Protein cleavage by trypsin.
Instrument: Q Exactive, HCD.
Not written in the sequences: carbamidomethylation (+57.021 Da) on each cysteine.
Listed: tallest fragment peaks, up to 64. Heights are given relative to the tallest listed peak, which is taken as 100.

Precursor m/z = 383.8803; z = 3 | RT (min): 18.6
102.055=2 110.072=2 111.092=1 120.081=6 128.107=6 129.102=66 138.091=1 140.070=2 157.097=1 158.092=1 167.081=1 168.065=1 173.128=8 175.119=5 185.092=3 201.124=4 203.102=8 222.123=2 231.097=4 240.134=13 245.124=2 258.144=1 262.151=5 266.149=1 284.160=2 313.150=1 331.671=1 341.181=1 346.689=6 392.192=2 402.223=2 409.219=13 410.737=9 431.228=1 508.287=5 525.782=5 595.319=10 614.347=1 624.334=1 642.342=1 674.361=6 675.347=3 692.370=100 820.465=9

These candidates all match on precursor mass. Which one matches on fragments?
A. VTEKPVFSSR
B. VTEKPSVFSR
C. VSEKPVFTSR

Candidate B. Matches (b and y ions) = 9 for A, 12 for B and 3 for C.

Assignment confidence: confident, 99%
Assigned peaks: E immonium (102.055); F immonium (120.081); int PS-CO (157.097); y1-NH3 (158.092); int PS-H2O (167.081); a2 (173.128); y1 (175.119); int PS (185.092); b2 (201.124); int TE-CO (203.102); int TE (231.097); int EK-H2O (240.134); y2-NH3 (245.124); int EK (258.144); y2 (262.151); int PSV-H2O (266.149); int PSV (284.160); y6++ (346.689); y3-NH3 (392.192); y7-NH3++ (402.223); y3 (409.219); y7++ (410.737); int PSVF (431.228); y4 (508.287); y9++ (525.782); y5 (595.319); a6 (614.347); b6-H2O (624.334); b6 (642.342); y6-H2O (674.361); y6-NH3 (675.347); y6 (692.370); y7 (820.465)